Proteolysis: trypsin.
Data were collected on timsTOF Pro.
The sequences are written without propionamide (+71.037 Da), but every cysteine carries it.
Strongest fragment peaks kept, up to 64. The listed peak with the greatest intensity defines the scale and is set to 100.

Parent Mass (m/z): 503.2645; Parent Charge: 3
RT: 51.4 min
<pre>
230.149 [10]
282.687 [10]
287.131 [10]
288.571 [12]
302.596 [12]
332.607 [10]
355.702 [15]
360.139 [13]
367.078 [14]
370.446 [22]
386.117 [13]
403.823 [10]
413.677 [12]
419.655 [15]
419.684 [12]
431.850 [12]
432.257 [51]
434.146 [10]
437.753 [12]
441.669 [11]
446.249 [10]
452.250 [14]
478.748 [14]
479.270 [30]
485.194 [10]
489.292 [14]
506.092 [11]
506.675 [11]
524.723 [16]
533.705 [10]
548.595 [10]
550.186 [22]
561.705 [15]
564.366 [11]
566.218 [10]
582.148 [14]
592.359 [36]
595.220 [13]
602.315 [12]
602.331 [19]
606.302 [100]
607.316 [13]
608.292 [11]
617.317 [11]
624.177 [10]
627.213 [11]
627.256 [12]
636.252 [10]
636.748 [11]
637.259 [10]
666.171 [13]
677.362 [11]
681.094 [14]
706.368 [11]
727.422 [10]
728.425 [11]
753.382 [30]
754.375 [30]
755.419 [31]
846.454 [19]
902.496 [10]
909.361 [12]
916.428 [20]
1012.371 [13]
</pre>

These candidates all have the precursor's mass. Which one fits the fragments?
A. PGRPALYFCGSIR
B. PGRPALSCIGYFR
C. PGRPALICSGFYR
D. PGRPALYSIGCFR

Selected: A, PGRPALYFCGSIR. Matched b and y ions stand at 9 for A, 4 for B, 4 for C and 6 for D.

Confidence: very high
Peak assignments:
432.257  y4
606.302  y5
753.382  y6
916.428  y7
677.362  y11++
479.270  b5
592.359  b6
755.419  b7
902.496  b8
564.366  a6
727.422  a7